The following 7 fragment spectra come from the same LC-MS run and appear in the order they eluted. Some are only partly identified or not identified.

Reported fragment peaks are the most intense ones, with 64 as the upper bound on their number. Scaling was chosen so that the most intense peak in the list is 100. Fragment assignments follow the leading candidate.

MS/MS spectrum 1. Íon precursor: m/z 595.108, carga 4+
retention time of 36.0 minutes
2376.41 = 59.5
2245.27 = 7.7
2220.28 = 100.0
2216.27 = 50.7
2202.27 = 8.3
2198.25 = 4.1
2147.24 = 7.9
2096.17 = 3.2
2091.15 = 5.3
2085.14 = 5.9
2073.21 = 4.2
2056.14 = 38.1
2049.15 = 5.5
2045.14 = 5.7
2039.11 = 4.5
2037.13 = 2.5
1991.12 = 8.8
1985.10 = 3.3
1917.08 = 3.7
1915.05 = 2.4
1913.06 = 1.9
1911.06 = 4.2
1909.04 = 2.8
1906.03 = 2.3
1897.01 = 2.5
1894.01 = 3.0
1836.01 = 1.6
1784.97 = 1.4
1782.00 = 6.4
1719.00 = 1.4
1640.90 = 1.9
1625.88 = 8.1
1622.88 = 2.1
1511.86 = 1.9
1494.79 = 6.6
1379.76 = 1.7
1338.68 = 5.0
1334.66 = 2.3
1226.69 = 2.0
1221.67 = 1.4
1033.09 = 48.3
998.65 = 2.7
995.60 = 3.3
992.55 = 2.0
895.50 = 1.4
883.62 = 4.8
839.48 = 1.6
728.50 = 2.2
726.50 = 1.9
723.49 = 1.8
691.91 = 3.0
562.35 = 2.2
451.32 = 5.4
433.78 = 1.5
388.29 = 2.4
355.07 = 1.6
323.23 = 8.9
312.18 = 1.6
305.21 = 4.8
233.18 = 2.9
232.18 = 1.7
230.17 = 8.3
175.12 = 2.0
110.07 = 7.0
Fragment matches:
451.32 y1+
883.62 y2+
998.65 y3+
691.91 y7++
1511.86 y8+
1640.90 y9+
433.78 b2++
995.60 b3+
1379.76 b7+
1494.79 b8+
1622.88 y9-H2O+
305.21 cleaved tag
Suggested sequence: (tmtpro)-K(tmtpro)EEGPTEDK(tmtpro)K(tmtpro)
Match probability: 90%

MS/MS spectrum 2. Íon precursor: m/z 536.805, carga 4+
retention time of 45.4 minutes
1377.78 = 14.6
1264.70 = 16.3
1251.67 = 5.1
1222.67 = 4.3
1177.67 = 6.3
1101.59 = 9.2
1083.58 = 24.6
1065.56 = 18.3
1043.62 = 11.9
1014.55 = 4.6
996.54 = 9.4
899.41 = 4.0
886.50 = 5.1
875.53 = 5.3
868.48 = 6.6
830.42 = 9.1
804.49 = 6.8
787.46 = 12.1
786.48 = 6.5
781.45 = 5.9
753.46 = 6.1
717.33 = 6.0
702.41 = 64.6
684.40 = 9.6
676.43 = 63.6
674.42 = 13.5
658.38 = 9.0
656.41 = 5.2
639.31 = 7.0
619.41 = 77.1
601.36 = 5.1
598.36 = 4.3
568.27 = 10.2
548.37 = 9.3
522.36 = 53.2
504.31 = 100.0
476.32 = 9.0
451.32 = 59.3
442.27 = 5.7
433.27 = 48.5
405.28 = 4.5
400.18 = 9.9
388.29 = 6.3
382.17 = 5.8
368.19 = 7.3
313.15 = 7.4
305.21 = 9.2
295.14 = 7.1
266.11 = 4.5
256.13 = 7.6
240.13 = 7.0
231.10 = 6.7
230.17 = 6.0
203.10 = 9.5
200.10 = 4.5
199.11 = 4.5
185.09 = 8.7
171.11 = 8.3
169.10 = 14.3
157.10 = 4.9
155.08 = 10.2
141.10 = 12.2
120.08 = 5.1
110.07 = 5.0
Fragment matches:
451.32 y1+
522.36 y2+
619.41 y3+
676.43 y4+
804.49 y5+
875.53 y6+
1043.62 y8+
433.27 b1+
504.31 b2+
601.36 b3+
702.41 b4+
886.50 b6+
1014.55 b7+
1101.59 b8+
787.46 y5-NH3+
684.40 b4-H2O+
781.45 b5-H2O+
868.48 b6-H2O+
996.54 b7-H2O+
1083.58 b8-H2O+
1251.67 b10-H2O+
405.28 a1+
476.32 a2+
674.42 a4+
141.10 internal-AP-CO
155.08 internal-GP
157.10 internal-PS-CO
169.10 internal-AP
171.11 internal-PT-CO
185.09 internal-PS
199.11 internal-PT
200.10 internal-AQ
240.13 internal-PAA
256.13 internal-SPA
295.14 internal-PSQ-H2O
313.15 internal-PSQ
368.19 internal-PAAQ
400.18 internal-PSQS
568.27 internal-PSQSPA
305.21 cleaved tag
Suggested sequence: (tmtpro)-QAPTPSQSPAAQGPAK(tmtpro)
Match probability: 99%
Organism: Rattus norvegicus

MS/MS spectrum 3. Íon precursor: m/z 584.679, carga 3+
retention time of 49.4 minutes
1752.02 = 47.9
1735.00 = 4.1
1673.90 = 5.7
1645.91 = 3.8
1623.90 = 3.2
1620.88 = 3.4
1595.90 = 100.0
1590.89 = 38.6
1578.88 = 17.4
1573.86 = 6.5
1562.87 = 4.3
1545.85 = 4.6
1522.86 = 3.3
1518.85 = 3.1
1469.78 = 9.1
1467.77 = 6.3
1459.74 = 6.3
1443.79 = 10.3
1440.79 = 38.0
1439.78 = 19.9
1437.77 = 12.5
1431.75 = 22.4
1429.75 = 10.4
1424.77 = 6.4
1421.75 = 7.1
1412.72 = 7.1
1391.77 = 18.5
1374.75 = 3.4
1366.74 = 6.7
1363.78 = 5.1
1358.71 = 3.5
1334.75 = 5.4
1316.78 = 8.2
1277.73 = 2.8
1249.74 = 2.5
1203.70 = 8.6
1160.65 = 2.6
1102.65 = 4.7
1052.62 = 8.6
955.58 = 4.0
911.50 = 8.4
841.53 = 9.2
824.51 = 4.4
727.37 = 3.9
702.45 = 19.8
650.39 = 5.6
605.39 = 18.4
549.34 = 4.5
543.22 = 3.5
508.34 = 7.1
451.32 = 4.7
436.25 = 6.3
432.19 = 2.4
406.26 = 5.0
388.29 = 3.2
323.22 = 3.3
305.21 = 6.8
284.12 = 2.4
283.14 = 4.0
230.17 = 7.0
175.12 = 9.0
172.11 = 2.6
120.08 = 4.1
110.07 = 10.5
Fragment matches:
175.12 y1+
841.53 y4+
955.58 y5+
1102.65 y6+
1203.70 y7+
1316.78 y8+
436.25 b1+
549.34 b2+
650.39 b3+
911.50 b5+
824.51 y4-NH3+
1752.02 precursor+
110.07 immonium H
120.08 immonium F
305.21 cleaved tag
Suggested sequence: (tmtpro)-MLTFNPHK(tmtpro)R
Match probability: 90%
Organism: Rattus norvegicus

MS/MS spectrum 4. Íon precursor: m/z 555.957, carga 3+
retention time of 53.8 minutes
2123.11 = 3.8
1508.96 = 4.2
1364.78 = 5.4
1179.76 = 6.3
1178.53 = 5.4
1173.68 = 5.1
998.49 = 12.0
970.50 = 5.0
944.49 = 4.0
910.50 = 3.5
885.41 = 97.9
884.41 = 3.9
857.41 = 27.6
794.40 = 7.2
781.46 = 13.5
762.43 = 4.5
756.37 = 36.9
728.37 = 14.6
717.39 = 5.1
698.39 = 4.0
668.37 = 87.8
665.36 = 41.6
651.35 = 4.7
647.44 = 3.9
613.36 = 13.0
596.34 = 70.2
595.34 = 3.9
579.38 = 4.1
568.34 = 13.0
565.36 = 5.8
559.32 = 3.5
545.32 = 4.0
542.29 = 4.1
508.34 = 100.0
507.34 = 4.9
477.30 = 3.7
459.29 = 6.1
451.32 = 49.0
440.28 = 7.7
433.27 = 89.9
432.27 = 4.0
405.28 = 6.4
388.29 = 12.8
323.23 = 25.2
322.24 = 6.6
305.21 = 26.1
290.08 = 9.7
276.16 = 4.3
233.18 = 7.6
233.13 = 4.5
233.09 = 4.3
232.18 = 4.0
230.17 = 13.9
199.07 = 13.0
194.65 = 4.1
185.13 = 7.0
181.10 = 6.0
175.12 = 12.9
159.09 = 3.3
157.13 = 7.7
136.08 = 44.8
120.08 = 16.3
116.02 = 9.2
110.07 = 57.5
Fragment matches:
451.32 y1+
508.34 y2+
668.37 y3+
781.46 y4+
910.50 y5+
596.34 b2+
756.37 b3+
885.41 b4+
998.49 b5+
651.35 y3-NH3+
440.28 a1+
568.34 a2+
728.37 a3+
857.41 a4+
970.50 a5+
290.08 internal-C(cam)E
136.08 immonium Y
305.21 cleaved tag
Suggested sequence: (tmtpro)-YQC(cam)ELC(cam)GK(tmtpro)
Match probability: 30%
Competing matches: (tmtpro)-YQC(cam)LEC(cam)GK(tmtpro) [20%]; (tmtpro)-YQC(cam)IEC(cam)GK(tmtpro) [20%]

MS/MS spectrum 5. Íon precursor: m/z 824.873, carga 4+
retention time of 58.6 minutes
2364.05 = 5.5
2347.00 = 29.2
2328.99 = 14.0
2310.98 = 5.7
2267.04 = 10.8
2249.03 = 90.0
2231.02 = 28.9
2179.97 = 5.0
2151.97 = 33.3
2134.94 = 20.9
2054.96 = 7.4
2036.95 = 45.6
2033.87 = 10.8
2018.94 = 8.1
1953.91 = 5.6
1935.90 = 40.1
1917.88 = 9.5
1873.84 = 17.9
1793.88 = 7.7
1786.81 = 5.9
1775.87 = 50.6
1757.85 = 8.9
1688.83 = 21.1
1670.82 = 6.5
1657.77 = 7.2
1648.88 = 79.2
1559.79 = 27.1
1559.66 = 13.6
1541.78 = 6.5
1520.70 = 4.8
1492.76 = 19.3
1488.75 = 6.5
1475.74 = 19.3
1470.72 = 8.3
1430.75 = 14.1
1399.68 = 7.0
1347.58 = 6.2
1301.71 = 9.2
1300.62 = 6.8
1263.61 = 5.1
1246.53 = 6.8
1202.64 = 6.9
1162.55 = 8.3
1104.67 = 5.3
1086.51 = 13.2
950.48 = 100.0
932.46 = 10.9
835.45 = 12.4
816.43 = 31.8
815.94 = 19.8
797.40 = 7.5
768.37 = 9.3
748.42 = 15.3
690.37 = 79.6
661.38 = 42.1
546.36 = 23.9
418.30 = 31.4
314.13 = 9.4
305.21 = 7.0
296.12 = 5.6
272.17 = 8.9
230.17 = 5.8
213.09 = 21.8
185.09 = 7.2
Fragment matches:
272.17 y2+
690.37 y6+
1300.62 y11+
1399.68 y12+
1657.77 y14+
1786.81 y15+
1873.84 y16+
2033.87 y17+
2134.94 y18+
2347.00 y20+
418.30 b1+
546.36 b2+
661.38 b3+
748.42 b4+
835.45 b5+
950.48 b6+
1162.55 b8+
1263.61 b9+
1202.64 y11-H3PO4+
1301.71 y12-H3PO4+
1430.75 y13-H3PO4+
1559.79 y14-H3PO4+
1688.83 y15-H3PO4+
1775.87 y16-H3PO4+
1935.90 y17-H3PO4+
2036.95 y18-H3PO4+
2151.97 y19-H3PO4+
2249.03 y20-H3PO4+
2328.99 y20-H2O+
2364.05 y21-H3PO4+
932.46 b6-H2O+
185.09 internal-SP
213.09 internal-DP
296.12 internal-PDT-H2O
314.13 internal-PDT
305.21 cleaved tag
Suggested sequence: (tmtpro)-LQDSSDPDTC(cam)SEEEVSSRLS(ph)PPHSPR
Match probability: 75%
Competing matches: (tmtpro)-LQDSSDPDTC(cam)SEEEVS(ph)SRLSPPHSPR [10%]; (tmtpro)-LQDSSDPDTC(cam)SEEEVSS(ph)RLSPPHSPR [10%]
The site of the modification is ambiguous.
Organism: Rattus norvegicus

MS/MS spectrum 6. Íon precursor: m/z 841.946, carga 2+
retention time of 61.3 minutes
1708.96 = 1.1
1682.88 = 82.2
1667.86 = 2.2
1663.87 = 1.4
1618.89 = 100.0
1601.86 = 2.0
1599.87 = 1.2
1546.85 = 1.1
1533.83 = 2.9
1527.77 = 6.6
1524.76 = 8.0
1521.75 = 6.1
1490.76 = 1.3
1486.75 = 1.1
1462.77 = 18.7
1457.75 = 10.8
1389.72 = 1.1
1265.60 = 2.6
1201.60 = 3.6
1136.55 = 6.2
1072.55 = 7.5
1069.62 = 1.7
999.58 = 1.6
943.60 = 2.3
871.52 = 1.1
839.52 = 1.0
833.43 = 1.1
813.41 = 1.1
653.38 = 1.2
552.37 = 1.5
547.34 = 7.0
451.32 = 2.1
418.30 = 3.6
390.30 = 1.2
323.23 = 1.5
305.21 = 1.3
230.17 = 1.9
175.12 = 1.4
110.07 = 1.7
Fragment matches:
175.12 y1+
1136.55 y9+
1265.60 y10+
418.30 b1+
547.34 b2+
871.52 b5+
999.58 b6+
1072.55 y9-CH4SO+
1201.60 y10-CH4SO+
1490.76 b10-H2O+
390.30 a1+
833.43 precursor-NH3++
1682.88 precursor+
305.21 cleaved tag
Suggested sequence: (tmtpro)-LEPNLQAQM(ox)YR
Match probability: 90%
Organism: Rattus norvegicus

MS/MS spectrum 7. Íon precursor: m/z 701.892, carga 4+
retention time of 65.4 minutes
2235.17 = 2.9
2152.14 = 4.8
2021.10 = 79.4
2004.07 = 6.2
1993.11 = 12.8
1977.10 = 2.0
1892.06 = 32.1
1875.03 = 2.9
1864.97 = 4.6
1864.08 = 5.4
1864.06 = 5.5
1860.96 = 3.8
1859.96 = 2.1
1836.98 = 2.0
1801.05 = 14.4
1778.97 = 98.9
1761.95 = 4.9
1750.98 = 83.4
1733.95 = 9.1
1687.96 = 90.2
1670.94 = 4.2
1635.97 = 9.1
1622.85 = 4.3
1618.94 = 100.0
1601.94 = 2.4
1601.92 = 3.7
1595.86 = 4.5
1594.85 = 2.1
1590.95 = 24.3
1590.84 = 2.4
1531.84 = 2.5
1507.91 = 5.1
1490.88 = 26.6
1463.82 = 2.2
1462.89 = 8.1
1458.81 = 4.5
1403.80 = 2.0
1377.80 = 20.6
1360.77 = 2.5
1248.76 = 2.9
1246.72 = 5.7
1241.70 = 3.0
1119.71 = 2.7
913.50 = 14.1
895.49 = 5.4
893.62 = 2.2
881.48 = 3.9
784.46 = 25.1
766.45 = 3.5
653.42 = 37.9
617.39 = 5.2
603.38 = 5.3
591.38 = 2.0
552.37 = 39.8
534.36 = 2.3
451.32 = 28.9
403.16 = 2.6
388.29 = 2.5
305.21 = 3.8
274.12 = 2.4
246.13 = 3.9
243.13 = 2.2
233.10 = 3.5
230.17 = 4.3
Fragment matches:
451.32 y1+
552.37 y2+
653.42 y3+
784.46 y4+
913.50 y5+
893.62 b2+
1119.71 b4+
1248.76 b5+
1377.80 b6+
1490.88 b7+
1618.94 b8+
1778.97 b9+
1892.06 b10+
2021.10 b11+
2152.14 b12+
534.36 y2-H2O+
766.45 y4-H2O+
895.49 y5-H2O+
1360.77 b6-NH3+
1601.92 b8-NH3+
1761.95 b9-NH3+
881.48 b9-NH3++
1875.03 b10-NH3+
2004.07 b11-NH3+
2235.17 b13-H2O+
1462.89 a7+
1590.95 a8+
1750.98 a9+
1864.06 a10+
1993.11 a11+
233.10 internal-MT
243.13 internal-EL
246.13 internal-C(cam)L-CO
274.12 internal-C(cam)L
403.16 internal-C(cam)LE
305.21 cleaved tag
Suggested sequence: (tmtpro)-K(tmtpro)RPEEELQC(cam)LEMTTK(tmtpro)
Match probability: 99%
Organism: Rattus norvegicus

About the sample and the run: Source organism: Rattus norvegicus. Recorded for this sample: material: hippocampus; time: young adult (8 weeks old at start); tmt mix: ethanol gavage and water gavage rats; fraction: 2. Peptides were generated by digestion with trypsin. MS instrument: Q Exactive HF.